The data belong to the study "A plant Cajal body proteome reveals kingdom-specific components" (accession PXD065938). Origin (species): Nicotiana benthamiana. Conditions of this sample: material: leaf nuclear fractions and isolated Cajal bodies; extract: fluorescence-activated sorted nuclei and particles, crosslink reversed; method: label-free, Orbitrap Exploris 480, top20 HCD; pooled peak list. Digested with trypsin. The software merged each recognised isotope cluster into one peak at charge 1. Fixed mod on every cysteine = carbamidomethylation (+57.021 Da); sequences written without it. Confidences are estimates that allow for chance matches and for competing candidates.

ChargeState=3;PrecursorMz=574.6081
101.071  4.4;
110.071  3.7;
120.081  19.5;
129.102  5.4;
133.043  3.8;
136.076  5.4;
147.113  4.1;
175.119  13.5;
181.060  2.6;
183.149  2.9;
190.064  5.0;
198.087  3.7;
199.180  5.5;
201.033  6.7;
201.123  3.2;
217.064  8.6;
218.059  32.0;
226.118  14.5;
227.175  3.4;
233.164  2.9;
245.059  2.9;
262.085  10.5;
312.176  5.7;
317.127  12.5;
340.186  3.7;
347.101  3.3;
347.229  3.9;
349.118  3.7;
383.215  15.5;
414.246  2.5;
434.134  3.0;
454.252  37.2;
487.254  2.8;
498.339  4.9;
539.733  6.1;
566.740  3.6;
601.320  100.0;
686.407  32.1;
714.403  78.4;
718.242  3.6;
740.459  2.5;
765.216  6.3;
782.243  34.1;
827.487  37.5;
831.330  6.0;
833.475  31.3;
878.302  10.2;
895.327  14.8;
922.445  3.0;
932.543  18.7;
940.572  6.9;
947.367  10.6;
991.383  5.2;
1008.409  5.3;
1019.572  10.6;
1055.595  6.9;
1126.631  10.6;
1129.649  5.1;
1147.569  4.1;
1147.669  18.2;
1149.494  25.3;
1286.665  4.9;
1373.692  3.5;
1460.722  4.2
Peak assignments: y1 = 175.119, y2 = 312.176, y3 = 383.215, y4 = 454.252, y5 = 601.320, y6 = 714.403, y7 = 827.487, y7++ = 414.246, y8 = 940.572, y9 = 1055.595, y10 = 1126.631, y11 = 1286.665, y12 = 1373.692, y13 = 1460.722, b2 = 262.085, b3 = 349.118, b7 = 782.243, b8 = 895.327, b9 = 1008.409, b2-CH4SO = 198.087, b2-NH3 = 245.059, b7-CH4SO = 718.242, b7-NH3 = 765.216, b8-CH4SO = 831.330, b8-NH3 = 878.302, b9-NH3 = 991.383, int. IL-CO = 199.180, int. IL = 227.175, int. CAD = 347.101, int. SCAD = 434.134, imm(H) = 110.071, imm(F) = 120.081, imm(C(cam)) = 133.043
Peptide call: M(+15.99)NSSCADILLFAAHR - 0.99
PTMs: oxidation on M1
Cleavages seen: 13 of 14
Precursor neutral mass: 1720.802 Da
Order not shown by the fragments: M1-N2